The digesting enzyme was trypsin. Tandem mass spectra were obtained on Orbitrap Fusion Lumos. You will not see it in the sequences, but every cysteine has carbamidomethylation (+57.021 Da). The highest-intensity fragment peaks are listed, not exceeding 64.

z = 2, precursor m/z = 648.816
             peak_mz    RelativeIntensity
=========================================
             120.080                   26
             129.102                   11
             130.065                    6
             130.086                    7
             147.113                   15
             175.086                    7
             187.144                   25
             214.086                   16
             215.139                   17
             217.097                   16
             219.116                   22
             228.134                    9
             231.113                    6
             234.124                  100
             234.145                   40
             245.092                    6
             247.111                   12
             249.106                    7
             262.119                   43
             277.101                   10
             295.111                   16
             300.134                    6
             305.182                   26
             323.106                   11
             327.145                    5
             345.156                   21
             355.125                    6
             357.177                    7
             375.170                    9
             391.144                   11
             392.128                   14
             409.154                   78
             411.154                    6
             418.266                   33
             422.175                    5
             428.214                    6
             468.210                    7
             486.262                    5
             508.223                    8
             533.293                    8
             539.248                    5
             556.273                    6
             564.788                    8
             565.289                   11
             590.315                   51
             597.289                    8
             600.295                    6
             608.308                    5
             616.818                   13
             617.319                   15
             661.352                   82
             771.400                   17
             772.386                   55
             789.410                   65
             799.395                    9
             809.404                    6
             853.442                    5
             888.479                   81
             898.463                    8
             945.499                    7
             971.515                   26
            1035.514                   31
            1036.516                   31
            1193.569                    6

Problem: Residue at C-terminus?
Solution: Lysine (K).

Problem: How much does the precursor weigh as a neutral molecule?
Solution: With 1.00728 as the proton mass, (m/z − 1.00728) × 2 = 1295.617 Da.

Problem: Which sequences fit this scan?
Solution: NFM(+15.99)VQAGDLASK
Probability: 0.99

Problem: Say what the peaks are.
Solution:
immonium F: 120.08
y1-H2O+: 129.10
y1-NH3+: 130.09
y1+: 147.11
int(M(+15.99)V-CO): 219.12
int(VQ): 228.13
a2+: 234.12
y2+: 234.15
b2-NH3+: 245.09
int(M(+15.99)V): 247.11
b2+: 262.12
int(FM(+15.99)): 295.11
y3+: 305.18
b3-CH4SO+: 345.16
int(AGDL): 357.18
int(M(+15.99)VQ): 375.17
b3-H2O+: 391.14
b3-NH3+: 392.13
b3+: 409.15
y4+: 418.27
b4+: 508.22
y5+: 533.29
y6+: 590.32
p-CH4SO++: 616.82
p-CH4SO++ 13C: 617.32
y7+: 661.35
y8-H2O+: 771.40
y8-NH3+: 772.39
y8+: 789.41
y9+: 888.48
y10-CH4SO+: 971.52
y10+: 1035.51
y10+ 13C: 1036.52

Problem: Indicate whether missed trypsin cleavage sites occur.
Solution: Zero.

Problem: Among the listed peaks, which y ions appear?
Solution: y1, y2, y3, y4, y5, y6, y7, y8, y9 and y10.

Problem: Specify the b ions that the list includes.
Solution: b2, b3 and b4.

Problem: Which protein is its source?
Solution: peptidylprolyl isomerase (CTM50_03650, A0A2G9ICZ6), residues 71 to 82; number of other genes with the same peptide: 10.